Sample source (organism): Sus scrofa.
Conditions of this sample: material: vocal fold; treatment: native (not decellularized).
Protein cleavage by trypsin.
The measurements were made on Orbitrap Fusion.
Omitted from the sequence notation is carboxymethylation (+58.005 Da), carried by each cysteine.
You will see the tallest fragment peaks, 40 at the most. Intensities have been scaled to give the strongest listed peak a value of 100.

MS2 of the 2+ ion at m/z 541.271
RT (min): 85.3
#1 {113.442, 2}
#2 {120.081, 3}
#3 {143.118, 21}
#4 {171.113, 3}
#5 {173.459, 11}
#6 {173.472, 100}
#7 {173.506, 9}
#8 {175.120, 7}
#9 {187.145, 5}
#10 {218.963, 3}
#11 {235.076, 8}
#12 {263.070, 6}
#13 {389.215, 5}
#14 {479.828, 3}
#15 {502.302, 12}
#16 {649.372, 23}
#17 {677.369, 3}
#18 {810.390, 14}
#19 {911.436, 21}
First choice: GITCFLVDR
Reliability: confident
PTMs: only the fixed ones
Formula: C47H76N12O15S
Calculated monoisotopic mass: 1080.5274 Da
Matched intensity: 48%
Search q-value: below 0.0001
Peaks accounted for: imm(F) = 120.081; a2 = 143.118; b2 = 171.113; y1 = 175.120; TC-CO internal = 235.076; TC internal = 263.070; y3 = 389.215; y4 = 502.302; y5 = 649.372; y6 = 810.390; y7 = 911.436